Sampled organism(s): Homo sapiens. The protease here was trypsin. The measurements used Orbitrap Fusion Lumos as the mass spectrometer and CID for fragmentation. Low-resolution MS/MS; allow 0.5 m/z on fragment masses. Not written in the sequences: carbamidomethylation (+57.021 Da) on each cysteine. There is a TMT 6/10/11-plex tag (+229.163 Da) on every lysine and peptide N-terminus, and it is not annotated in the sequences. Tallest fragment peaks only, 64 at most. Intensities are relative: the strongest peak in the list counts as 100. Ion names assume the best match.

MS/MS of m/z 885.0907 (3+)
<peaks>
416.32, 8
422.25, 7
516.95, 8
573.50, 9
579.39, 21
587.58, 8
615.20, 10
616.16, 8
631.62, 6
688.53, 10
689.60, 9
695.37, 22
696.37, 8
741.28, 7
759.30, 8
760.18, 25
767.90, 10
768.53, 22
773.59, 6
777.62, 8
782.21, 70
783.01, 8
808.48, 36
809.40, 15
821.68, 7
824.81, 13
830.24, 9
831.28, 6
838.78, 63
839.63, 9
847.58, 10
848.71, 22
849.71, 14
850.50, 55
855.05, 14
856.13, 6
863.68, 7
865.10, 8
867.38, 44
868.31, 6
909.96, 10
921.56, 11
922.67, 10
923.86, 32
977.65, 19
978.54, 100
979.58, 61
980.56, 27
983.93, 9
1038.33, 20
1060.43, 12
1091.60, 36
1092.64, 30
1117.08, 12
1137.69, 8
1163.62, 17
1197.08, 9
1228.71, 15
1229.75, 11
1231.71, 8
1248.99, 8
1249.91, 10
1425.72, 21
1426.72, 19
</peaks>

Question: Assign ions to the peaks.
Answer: y3 +CSR = 422.25; y5 +CL = 695.37; y6 +L = 808.48; y7 +I = 921.56; y8 +G = 978.54; y9 +L = 1091.60; y10 +H = 1228.71; y10^2 = 615.20; y12^2 +CQ = 759.30; y17^2 = 1038.33; b2 +VS = 416.32; b3 +Y = 579.39; b5 +PT = 777.62; b7 +AE = 977.65; b8 +C = 1137.69; b10 +CQ = 1425.72; b11^2 +H = 782.21; b13^2 +LG = 867.38; b14^2 +I = 923.86; b16^2 +LC = 1060.43; b12^2 or y13^2 = 838.78; y5+i = 696.37; y6+i = 809.40; y8+i = 979.58; y9+i = 1092.64; y10+i = 1229.75; b10+i = 1426.72

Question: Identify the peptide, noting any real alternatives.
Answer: VSYPTAECCQHLGILCLCSR
How sure: confident
Alternatives: none in contention

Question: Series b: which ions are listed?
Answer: b2, b3, b5, b7, b8, b10, b11, b13, b14 and b16.

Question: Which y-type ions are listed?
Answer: y3, y5, y6, y7, y8, y9, y10, y12 and y17.